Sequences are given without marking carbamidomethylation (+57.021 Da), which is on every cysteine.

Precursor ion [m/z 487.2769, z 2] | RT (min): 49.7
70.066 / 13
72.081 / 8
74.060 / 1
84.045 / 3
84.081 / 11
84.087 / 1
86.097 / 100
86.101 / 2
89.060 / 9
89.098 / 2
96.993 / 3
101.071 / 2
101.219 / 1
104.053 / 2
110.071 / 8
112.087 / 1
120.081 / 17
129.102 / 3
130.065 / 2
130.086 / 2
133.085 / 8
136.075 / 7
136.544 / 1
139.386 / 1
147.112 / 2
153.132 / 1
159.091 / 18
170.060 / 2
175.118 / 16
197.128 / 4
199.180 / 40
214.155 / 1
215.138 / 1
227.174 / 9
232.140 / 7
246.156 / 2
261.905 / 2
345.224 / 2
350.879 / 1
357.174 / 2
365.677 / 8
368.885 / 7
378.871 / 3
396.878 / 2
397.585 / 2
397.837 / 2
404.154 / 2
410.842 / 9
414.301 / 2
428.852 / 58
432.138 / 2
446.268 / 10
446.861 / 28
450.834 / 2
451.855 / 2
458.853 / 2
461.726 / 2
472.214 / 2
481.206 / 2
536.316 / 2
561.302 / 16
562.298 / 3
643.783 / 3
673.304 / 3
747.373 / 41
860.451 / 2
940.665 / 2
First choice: LLWDTVAR - confident
Elemental formula: C45H72N12O12
Monoisotopic mass: 972.5393 Da
Precursor error: -0.0 ppm
Matched intensity: 51%
Protein match: Phospholipid-transporting ATPase ABCA3 (Abca3, Q8R420)
Precursor neutral mass: 972.539 Da
What each peak is:
mz,ion
175.118,y1
246.156,y2
345.224,y3
446.268,y4
561.302,y5
747.373,y6
860.451,y7
227.174,b2
365.677,y6-NH3^2+
199.180,a2
72.081,immonium V
74.060,immonium T
86.097,immonium L/I
112.087,immonium R-NH3
159.091,immonium W

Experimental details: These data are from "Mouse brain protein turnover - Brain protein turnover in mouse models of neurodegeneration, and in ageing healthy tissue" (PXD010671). This one is from Mus musculus. The sample: medium: heavy lysine (13C6-lysine) diet. The digesting enzyme was trypsin. Acquisition details: instrument Q Exactive, fragmentation HCD.